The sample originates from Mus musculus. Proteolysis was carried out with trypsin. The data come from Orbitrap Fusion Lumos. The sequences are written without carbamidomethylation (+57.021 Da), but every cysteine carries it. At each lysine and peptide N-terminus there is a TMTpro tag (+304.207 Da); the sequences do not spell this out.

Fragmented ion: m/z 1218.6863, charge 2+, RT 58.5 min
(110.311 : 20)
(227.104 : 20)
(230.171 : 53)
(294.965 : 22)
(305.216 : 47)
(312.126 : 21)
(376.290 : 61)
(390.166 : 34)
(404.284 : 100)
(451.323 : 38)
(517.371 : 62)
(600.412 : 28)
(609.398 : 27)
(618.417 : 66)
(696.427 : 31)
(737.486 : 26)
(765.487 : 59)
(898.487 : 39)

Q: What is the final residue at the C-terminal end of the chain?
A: K = lysine.

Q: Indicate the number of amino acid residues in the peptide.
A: It contains 17 residues.

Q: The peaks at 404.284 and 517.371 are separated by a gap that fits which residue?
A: The step is 113.087; leucine or isoleucine (L/I) has residue mass 113.084 and matches it.

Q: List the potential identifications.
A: VLTFPEYIASLSDSGTK (99%)

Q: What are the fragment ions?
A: [(227.10, "internal PE"), (305.22, "whole tag"), (376.29, "a1"), (390.17, "internal PEY"), (404.28, "b1"), (451.32, "y1"), (517.37, "b2"), (600.41, "b3-H2O"), (609.40, "y3"), (618.42, "b3"), (696.43, "y4"), (765.49, "b4"), (898.49, "y6")]

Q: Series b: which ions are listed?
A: b1, b2, b3 and b4.

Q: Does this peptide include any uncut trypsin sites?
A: None were missed.

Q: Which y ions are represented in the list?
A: y1, y3, y4 and y6.

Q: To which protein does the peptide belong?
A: Astrotactin-1 (Astn1, Q61137), residues 915 to 931.